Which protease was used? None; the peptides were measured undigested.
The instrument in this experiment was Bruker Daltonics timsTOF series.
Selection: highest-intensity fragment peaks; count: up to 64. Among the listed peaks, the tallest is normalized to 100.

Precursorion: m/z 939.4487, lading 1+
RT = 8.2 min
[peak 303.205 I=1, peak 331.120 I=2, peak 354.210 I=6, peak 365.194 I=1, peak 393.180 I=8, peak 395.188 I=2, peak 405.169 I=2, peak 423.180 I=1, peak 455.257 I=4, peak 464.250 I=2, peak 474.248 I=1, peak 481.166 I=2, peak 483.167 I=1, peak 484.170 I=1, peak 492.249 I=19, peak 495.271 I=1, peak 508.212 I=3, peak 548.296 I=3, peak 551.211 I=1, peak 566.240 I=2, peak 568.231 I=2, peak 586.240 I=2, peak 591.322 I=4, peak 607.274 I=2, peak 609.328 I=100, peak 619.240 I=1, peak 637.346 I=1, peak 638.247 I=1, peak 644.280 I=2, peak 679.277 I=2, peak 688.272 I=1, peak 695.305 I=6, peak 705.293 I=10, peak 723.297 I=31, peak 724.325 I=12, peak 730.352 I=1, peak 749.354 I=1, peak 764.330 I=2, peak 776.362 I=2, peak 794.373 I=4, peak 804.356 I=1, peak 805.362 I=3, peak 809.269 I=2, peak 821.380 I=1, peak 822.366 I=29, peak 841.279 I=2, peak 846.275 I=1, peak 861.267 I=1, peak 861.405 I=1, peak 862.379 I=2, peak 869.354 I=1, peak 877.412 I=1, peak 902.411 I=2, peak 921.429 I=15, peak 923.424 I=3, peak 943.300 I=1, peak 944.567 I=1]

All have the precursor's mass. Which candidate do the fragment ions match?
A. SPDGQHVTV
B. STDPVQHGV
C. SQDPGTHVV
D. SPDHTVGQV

C: SQDPGTHVV.

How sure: near certain, 99%
Fragment matches: 354.210 y3 +HVV; 455.257 y4 +T; 609.328 y6 +PG; 331.120 b3 +SQD; 586.240 b6 +PGT; 723.297 b7 +H; 822.366 b8 +V; 591.322 y6-18; 568.231 b6-18; 705.293 b7-18; 804.356 b8-18; 695.305 a7; 794.373 a8; 921.429 p-18; 393.180 int PGTH; 492.249 int PGTHV